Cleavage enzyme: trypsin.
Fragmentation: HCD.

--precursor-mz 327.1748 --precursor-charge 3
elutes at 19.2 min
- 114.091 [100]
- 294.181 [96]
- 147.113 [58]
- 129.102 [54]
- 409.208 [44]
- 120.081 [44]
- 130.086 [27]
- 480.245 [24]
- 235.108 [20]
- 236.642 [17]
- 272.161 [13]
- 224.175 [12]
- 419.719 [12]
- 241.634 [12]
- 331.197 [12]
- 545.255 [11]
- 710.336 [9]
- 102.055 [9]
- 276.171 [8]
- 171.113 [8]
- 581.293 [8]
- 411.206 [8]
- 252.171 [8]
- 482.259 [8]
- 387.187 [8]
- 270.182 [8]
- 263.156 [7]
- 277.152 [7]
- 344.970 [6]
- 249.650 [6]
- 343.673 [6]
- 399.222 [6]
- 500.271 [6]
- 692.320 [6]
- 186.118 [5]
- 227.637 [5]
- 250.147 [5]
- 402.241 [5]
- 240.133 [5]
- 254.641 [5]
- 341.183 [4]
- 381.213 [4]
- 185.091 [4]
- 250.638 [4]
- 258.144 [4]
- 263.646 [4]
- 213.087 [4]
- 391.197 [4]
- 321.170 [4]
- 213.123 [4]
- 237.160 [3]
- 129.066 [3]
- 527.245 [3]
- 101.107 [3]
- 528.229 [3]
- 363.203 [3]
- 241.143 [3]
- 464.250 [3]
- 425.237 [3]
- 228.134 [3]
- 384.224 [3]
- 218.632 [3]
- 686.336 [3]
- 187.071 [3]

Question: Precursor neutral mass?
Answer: The expression (m/z − 1.00728) × 3 evaluates to 978.503 Da.

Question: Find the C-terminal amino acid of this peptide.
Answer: Lysine, symbol K.

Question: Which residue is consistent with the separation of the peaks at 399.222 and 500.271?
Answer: Between the peaks lies a gap of 101.049, matching threonine (T), for which the residue mass is 101.048.

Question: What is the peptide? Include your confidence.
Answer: (ac)-VKETADFK (prob. 99%)

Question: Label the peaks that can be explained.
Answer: immonium K 101.107; immonium E 102.055; a1 114.091; immonium F 120.081; y1-H2O 129.102; y1-NH3 130.086; y1 147.113; int(AD) 187.071; int(KE-H2O) 240.133; b4-H2O^2 241.634; b4^2 250.638; b2-H2O 252.171; int(KE) 258.144; b2 270.182; y2-H2O 276.171; y2-NH3 277.152; y2 294.181; precursor-H2O^3 321.170; b6^2 343.673; b3-H2O 381.213; y3-H2O 391.197; b3 399.222; y3 409.208; y7-NH3^2 411.206; y7^2 419.719; y4 480.245; b4-H2O 482.259; b4 500.271; y5 581.293; b6 686.336; y6-H2O 692.320; y6 710.336

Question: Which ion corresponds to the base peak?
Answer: m/z 114.091 = a1; the first residue (V), charge 1+, minus CO.